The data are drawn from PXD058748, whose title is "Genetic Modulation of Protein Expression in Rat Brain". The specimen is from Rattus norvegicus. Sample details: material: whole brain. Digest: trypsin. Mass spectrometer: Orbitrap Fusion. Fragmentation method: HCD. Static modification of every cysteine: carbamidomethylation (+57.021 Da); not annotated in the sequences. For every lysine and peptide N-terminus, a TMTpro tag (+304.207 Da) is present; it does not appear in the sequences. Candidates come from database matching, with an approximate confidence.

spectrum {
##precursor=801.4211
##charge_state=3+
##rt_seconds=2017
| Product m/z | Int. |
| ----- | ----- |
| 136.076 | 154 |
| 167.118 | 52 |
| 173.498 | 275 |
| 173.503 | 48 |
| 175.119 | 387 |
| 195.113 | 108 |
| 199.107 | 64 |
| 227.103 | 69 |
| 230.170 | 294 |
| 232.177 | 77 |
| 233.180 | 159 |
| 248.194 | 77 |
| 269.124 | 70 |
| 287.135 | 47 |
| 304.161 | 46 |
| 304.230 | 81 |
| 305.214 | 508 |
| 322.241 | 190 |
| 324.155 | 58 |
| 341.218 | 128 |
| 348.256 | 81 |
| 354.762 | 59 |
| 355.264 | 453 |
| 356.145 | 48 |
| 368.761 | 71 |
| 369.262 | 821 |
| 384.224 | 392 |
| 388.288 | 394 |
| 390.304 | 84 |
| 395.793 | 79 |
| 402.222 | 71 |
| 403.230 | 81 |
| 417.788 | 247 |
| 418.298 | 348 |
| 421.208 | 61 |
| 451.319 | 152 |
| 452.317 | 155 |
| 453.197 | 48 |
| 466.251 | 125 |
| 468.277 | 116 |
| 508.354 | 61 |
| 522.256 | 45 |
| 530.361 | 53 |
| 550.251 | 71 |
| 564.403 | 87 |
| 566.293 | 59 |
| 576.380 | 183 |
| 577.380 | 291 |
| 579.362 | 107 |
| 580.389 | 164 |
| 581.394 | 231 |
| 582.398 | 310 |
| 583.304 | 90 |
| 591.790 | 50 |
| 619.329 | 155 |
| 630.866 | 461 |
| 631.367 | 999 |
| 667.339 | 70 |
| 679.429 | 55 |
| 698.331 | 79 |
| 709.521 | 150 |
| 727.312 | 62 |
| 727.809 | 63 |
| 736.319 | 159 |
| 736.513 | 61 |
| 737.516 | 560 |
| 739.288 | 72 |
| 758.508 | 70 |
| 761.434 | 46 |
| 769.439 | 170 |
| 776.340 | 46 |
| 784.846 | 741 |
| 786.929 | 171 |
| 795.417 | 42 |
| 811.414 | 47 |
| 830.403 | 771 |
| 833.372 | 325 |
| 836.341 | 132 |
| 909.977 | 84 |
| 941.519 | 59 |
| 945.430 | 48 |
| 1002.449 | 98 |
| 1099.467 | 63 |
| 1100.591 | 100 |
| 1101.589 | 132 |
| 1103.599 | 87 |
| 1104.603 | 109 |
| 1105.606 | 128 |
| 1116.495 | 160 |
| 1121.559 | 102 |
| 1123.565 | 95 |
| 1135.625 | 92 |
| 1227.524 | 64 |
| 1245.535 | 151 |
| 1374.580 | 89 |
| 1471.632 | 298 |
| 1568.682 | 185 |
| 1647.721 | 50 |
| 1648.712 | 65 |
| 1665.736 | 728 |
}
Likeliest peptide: KPPPEENGDYTYVER (0.99)
Calculated monoisotopic mass: 2401.2411 Da
Share of listed intensity explained: 48%
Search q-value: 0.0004
Species: Rattus norvegicus
Observed mass: 2401.241 Da
Peak labels:
y1 175.119
y2 304.161
y3 403.230
y4 566.293
y5 667.339
y6 830.403
y7 945.430
y8 1002.449
y9 1116.495
y10 1245.535
y11 1374.580
y12 1471.632
y12++ 736.319
y13 1568.682
y13++ 784.846
y14 1665.736
y14++ 833.372
b1 737.516
b1++ 369.262
b2++ 417.788
b5++ 579.362
b9++ 786.929
y2-NH3 287.135
y9-NH3 1099.467
y10-H2O 1227.524
y12-H2O++ 727.312
y12-NH3++ 727.809
y13-NH3++ 776.340
y14-H2O 1647.721
y14-NH3 1648.712
b11-H2O++ 909.977
a1 709.521
prec-H2O+++ 795.417
int(PP-CO) 167.118
int(PP) 195.113
int(PE-CO) 199.107
int(PE) 227.103
int(PPE) 324.155
int(PEE) 356.145
int(PPPE) 421.208
int(PPEE) 453.197
int(PPPEE) 550.251
immonium Y 136.076
whole tag 305.214